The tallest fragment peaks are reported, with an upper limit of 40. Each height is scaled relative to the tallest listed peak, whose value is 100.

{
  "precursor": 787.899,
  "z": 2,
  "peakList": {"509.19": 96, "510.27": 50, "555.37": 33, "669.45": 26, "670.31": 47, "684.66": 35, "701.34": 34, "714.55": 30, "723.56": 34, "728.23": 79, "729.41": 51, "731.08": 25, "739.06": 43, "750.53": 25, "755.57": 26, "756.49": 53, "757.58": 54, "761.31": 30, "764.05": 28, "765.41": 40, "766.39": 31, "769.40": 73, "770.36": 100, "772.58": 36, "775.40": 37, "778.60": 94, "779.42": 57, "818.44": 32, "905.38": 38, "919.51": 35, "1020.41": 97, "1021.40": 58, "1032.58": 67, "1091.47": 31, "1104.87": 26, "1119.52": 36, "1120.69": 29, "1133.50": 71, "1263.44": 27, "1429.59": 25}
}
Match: VGGVEIDIPAM(ox)MAQK, probability 30%; VGGVEIDIPAMM(ox)AQK, probability 30%; none of these, probability 40%
Ion assignments, assuming the first:
mz,ion
905.38,y8
1020.41,y9
1133.50,y10
555.37,b6
670.31,b7
765.41,b8-H2O
778.60,prec-H2O^2+
1021.40,y9 13C

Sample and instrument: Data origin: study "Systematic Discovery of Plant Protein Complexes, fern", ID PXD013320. Organism(s): Ceratopteris richardii. Experimental condition: run type: fraction series; material: frond extract; extract: native extract, size exclusion chromatography. Protease for the digest: trypsin. The experiment used Orbitrap Fusion as its mass spectrometer. MS2 resolution: low (0.5 m/z tolerance).